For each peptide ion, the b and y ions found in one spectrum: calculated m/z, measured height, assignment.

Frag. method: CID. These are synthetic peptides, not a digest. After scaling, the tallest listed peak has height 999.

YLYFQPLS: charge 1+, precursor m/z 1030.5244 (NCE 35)
{316.187, 50} "y3"
{440.218, 200} "b3"
{444.245, 70} "y4"
{587.286, 130} "b4"
{591.314, 50} "y5"
{715.345, 999} "b5"
{754.377, 80} "y6"
{812.398, 70} "b6"
{867.461, 40} "y7"
{925.482, 490} "b7"

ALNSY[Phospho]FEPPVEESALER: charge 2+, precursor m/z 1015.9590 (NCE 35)
{417.246, 10} "y3"
{488.283, 10} "y4"
{563.791, 10} "y10²⁺"
{575.315, 40} "y5"
{629.233, 30} "b5"
{704.357, 60} "y6"
{776.302, 30} "b6"
{833.400, 110} "y7"
{866.877, 10} "y14²⁺"
{905.344, 330} "b7"
{923.898, 40} "y15²⁺"
{980.440, 10} "y16²⁺"
{1002.397, 20} "b8"
{1029.521, 40} "y9"
{1126.574, 999} "y10"
{1198.518, 80} "b10"
{1255.616, 80} "y11"
{1327.561, 30} "b11"
{1402.685, 120} "y12"
{1456.603, 20} "b12"
{1614.672, 10} "b14"
{1727.756, 10} "b15"
{1732.747, 10} "y14"
{1856.799, 20} "b16"

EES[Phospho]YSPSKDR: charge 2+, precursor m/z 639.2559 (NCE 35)
{259.092, 10} "b2"
{290.146, 260} "y2"
{345.182, 60} "y6²⁺"
{418.241, 40} "y3"
{426.714, 180} "y7²⁺"
{494.687, 50} "b8²⁺"
{505.273, 40} "y4"
{510.213, 400} "y8²⁺"
{552.200, 140} "b9²⁺"
{574.735, 230} "y9²⁺"
{589.154, 100} "b4"
{602.326, 589} "y5"
{676.186, 20} "b5"
{689.358, 999} "y6"
{852.421, 200} "y7"
{860.271, 20} "b7"
{988.366, 50} "b8"
{1019.419, 10} "y8"
{1103.393, 50} "b9"

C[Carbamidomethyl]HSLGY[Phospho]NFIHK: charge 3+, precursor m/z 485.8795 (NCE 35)
{147.113, 140} "y1"
{199.132, 50} "y3²⁺"
{249.610, 30} "b4²⁺"
{272.666, 70} "y4²⁺"
{278.121, 10} "b5²⁺"
{284.172, 110} "y2"
{298.097, 200} "b2"
{329.687, 150} "y5²⁺"
{385.129, 160} "b3"
{397.256, 260} "y3"
{399.636, 170} "b6²⁺"
{451.202, 240} "y6²⁺"
{456.657, 400} "b7²⁺"
{479.713, 999} "y7²⁺"
{498.213, 50} "b4"
{530.191, 110} "b8²⁺"
{536.255, 90} "y8²⁺"
{544.324, 160} "y4"
{555.234, 140} "b5"
{579.771, 470} "y9²⁺"
{586.733, 30} "b9²⁺"
{648.300, 120} "y10²⁺"
{655.263, 140} "b10²⁺"
{658.367, 100} "y5"
{798.264, 70} "b6"
{901.397, 10} "y6"
{912.307, 40} "b7"
{958.418, 30} "y7"
{1059.375, 30} "b8"
{1172.459, 10} "b9"

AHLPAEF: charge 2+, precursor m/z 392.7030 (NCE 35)
{166.086, 519} "y1"
{295.129, 30} "y2"
{310.164, 70} "b6²⁺"
{322.187, 20} "b3"
{463.219, 20} "y4"
{490.277, 100} "b5"
{619.320, 999} "b6"

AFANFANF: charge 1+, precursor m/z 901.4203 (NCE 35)
{280.129, 31} "y2"
{290.150, 31} "b3"
{404.193, 187} "b4"
{498.235, 234} "y4"
{551.261, 812} "b5"
{612.278, 281} "y5"
{622.298, 765} "b6"
{683.315, 359} "y6"
{736.341, 999} "b7"
{830.383, 31} "y7"

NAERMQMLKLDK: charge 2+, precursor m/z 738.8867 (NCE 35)
{262.140, 549} "y2"
{315.130, 30} "b3"
{365.669, 40} "b6²⁺"
{374.225, 60} "y6²⁺"
{375.224, 440} "y3"
{431.189, 50} "b7²⁺"
{438.255, 190} "y7²⁺"
{471.231, 90} "b4"
{503.319, 80} "y4"
{503.775, 60} "y8²⁺"
{551.778, 619} "b9²⁺"
{581.825, 80} "y9²⁺"
{602.271, 120} "b5"
{608.320, 719} "b10²⁺"
{616.403, 140} "y5"
{646.347, 330} "y10²⁺"
{665.834, 629} "b11²⁺"
{681.865, 609} "y11²⁺"
{730.330, 360} "b6"
{747.443, 40} "y6"
{861.371, 110} "b7"
{875.502, 70} "y7"
{974.455, 80} "b8"
{1006.542, 100} "y8"
{1102.550, 729} "b9"
{1162.644, 10} "y9"
{1215.634, 999} "b10"
{1330.661, 280} "b11"

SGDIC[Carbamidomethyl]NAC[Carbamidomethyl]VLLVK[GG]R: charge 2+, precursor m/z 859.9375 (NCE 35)
{260.088, 70} "b3"
{373.172, 70} "b4"
{417.257, 789} "y2"
{501.300, 20} "y7²⁺"
{516.325, 939} "y3"
{533.202, 100} "b5"
{536.818, 10} "y8²⁺"
{593.840, 30} "y9²⁺"
{629.409, 979} "y4"
{647.245, 90} "b6"
{673.855, 370} "y10²⁺"
{718.282, 260} "b7"
{730.397, 370} "y11²⁺"
{742.493, 839} "y5"
{772.882, 20} "b13²⁺"
{787.911, 160} "y12²⁺"
{816.421, 140} "y13²⁺"
{841.562, 769} "y6"
{878.313, 90} "b8"
{977.382, 200} "b9"
{1001.592, 999} "y7"
{1072.630, 539} "y8"
{1090.466, 230} "b10"
{1186.672, 659} "y9"
{1203.550, 220} "b11"
{1302.618, 260} "b12"
{1346.703, 350} "y10"
{1544.756, 170} "b13"

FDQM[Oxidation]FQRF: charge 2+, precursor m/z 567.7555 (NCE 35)
{166.086, 30} "y1"
{263.103, 70} "b2"
{322.187, 450} "y2"
{391.161, 90} "b3"
{436.708, 280} "y6²⁺"
{450.246, 200} "y3"
{485.216, 999} "b7²⁺"
{494.221, 240} "y7²⁺"
{538.197, 150} "b4"
{597.314, 230} "y4"
{685.265, 80} "b5"
{744.350, 170} "y5"
{813.324, 150} "b6"
{872.408, 120} "y6"
{969.425, 60} "b7"
{987.435, 30} "y7"

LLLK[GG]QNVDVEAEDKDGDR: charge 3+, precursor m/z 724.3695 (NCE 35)
{227.175, 62} "b2"
{295.648, 62} "y5²⁺"
{340.259, 42} "b3"
{347.167, 146} "y3"
{353.162, 42} "y6²⁺"
{417.683, 21} "y7²⁺"
{453.202, 104} "y8²⁺"
{462.194, 62} "y4"
{517.723, 42} "y9²⁺"
{519.801, 42} "b8²⁺"
{567.257, 208} "y10²⁺"
{582.397, 167} "b4"
{590.289, 104} "y5"
{624.771, 146} "y11²⁺"
{669.375, 42} "b11²⁺"
{674.305, 104} "y12²⁺"
{705.316, 312} "y6"
{710.456, 104} "b5"
{731.326, 83} "y13²⁺"
{791.410, 21} "b13²⁺"
{795.356, 666} "y14²⁺"
{834.359, 83} "y7"
{855.457, 42} "b14²⁺"
{905.396, 125} "y8"
{912.971, 146} "b15²⁺"
{916.424, 999} "y15²⁺"
{923.567, 104} "b7"
{972.966, 832} "y16²⁺"
{998.995, 146} "b17²⁺"
{1029.509, 62} "y17²⁺"
{1034.438, 83} "y9"
{1038.594, 83} "b8"
{1133.507, 42} "y10"
{1137.663, 21} "b9"
{1248.534, 42} "y11"

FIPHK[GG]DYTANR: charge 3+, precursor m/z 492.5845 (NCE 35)
{261.160, 110} "b2"
{360.199, 20} "y3"
{369.208, 10} "b5²⁺"
{426.722, 20} "b6²⁺"
{461.247, 50} "y4"
{508.253, 40} "b7²⁺"
{558.777, 20} "b8²⁺"
{559.771, 10} "y8²⁺"
{608.297, 999} "y9²⁺"
{624.310, 20} "y5"

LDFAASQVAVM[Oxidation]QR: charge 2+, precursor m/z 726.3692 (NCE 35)
{303.178, 120} "y2"
{376.187, 40} "b3"
{447.224, 60} "b4"
{450.213, 999} "y3"
{518.261, 170} "b5"
{538.779, 10} "y10²⁺"
{549.281, 539} "y4"
{605.293, 70} "b6"
{612.314, 170} "y11²⁺"
{620.318, 789} "y5"
{669.827, 20} "y12²⁺"
{719.387, 350} "y6"
{733.352, 50} "b7"
{832.420, 480} "b8"
{847.445, 180} "y7"
{903.457, 390} "b9"
{934.477, 470} "y8"
{1002.525, 669} "b10"
{1005.515, 210} "y9"
{1076.552, 60} "y10"
{1149.561, 170} "b11"
{1277.620, 110} "b12"

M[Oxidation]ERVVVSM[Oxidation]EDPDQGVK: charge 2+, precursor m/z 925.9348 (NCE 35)
{303.203, 20} "y3"
{431.261, 210} "y4"
{546.288, 10} "y5"
{631.323, 30} "b5"
{643.341, 999} "y6"
{730.392, 60} "b6"
{758.368, 50} "y7"
{787.896, 50} "y14²⁺"
{803.348, 60} "b14²⁺"
{817.424, 20} "b7"
{852.882, 40} "b15²⁺"
{887.411, 10} "y8"
{964.459, 10} "b8"
{1034.446, 10} "y9"
{1093.502, 40} "b9"
{1121.478, 50} "y10"
{1208.529, 909} "b10"
{1220.546, 30} "y11"
{1319.615, 10} "y12"
{1418.683, 10} "y13"
{1420.608, 240} "b12"
{1548.667, 30} "b13"
{1605.688, 10} "b14"
{1704.757, 20} "b15"